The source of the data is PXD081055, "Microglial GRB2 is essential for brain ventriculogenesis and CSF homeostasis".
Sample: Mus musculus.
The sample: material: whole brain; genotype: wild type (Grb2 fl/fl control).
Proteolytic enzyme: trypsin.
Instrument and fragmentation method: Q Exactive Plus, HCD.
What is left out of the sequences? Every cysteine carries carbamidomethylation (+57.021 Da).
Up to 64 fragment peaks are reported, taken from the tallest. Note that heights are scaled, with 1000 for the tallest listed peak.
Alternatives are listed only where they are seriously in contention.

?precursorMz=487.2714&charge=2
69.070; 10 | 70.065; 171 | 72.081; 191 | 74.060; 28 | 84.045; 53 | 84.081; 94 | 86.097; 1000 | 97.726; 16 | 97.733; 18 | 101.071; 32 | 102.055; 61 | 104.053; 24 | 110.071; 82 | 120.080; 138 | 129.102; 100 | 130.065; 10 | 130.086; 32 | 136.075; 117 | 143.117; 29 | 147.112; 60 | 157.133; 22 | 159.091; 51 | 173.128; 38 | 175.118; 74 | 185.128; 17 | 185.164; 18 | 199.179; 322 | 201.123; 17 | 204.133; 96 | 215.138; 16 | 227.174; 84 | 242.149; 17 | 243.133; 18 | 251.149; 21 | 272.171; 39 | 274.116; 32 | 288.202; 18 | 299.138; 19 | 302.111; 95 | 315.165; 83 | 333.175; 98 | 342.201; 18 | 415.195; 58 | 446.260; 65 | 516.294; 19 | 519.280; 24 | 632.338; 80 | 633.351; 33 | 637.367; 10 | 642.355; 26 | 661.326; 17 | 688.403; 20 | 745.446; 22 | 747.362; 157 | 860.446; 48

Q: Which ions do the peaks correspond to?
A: 147.112 (y1+); 204.133 (y2+); 333.175 (y3+); 446.260 (y4+); 632.338 (y5+); 747.362 (y6+); 860.446 (y7+); 227.174 (b2+); 342.201 (b3+); 129.102 (y1-H2O+); 130.086 (y1-NH3+); 315.165 (y3-H2O+); 199.179 (a2+); 215.138 (internal IE-CO); 243.133 (internal IE); 274.116 (internal DW-CO); 302.111 (internal DW); 415.195 (internal LDW); 84.045 (immonium E-H2O); 84.081 (immonium K-NH3); 86.097 (immonium L/I); 102.055 (immonium E); 159.091 (immonium W)

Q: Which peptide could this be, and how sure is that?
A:
1) LLDWIEGK, probability 0.99